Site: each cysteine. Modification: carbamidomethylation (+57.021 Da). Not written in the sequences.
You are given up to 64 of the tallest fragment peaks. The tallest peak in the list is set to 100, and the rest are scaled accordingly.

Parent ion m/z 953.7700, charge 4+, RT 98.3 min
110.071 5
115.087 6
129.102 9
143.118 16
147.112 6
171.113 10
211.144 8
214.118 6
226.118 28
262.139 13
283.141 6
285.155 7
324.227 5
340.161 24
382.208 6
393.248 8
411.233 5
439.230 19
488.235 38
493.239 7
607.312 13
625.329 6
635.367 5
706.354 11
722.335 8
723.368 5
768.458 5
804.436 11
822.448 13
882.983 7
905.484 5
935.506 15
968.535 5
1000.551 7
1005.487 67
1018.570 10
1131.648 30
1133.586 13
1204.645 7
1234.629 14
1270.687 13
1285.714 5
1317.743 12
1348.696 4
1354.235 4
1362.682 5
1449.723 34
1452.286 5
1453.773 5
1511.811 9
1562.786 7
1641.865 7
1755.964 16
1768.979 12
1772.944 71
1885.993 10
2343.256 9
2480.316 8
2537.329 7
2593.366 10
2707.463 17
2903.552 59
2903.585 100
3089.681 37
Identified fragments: 110.071 -> H immonium; 129.102 -> y1-H2O; 143.118 -> a2; 147.112 -> y1; 171.113 -> b2; 211.144 -> int. IP; 214.118 -> int. NV; 226.118 -> int. PQ; 262.139 -> y2; 285.155 -> b3; 324.227 -> int. IIP; 340.161 -> int. NPQ; 382.208 -> b4; 439.230 -> int. PQNV; 488.235 -> y4; 493.239 -> b5-NH3; 625.329 -> int. PQNVSV; 706.354 -> b7-NH3; 722.335 -> y6; 968.535 -> y28³⁺; 1005.487 -> y9; 1133.586 -> y10; 1234.629 -> y11; 1354.235 -> y26²⁺; 1362.682 -> y12; 1449.723 -> y13; 1452.286 -> y28²⁺; 1772.944 -> y16; 2480.316 -> y23; 2707.463 -> y26; 2903.585 -> y28; 3089.681 -> y30
Candidate: GLNPQNVSVPVIGGHSGVTIIPLISQTKPSVSFPEDK, probability 0.90; alternatively GLNPQNVVSPVIGGHSGVTIIPLISQTKPSVSFPEDK, probability 0.05
The order of two neighbouring residues is in doubt.
Modifications: none
Elemental formula: C171H279N45O53
Explained intensity: 64%
Bonds covered: 17 of 36
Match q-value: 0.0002
Taxon: Apis mellifera
Neutral mass: 3811.051 Da
Stretches of unproven order: G1-L2, Q5-V7, S8-V9, P10-V11, I12-G14, H15-I21, P22-I24, P29-V31, S32-F33, P34-E35

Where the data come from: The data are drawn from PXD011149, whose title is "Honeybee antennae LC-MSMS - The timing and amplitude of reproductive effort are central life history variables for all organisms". The sample material stems from Apis mellifera. The digestion used trypsin. These spectra were measured on Q Exactive.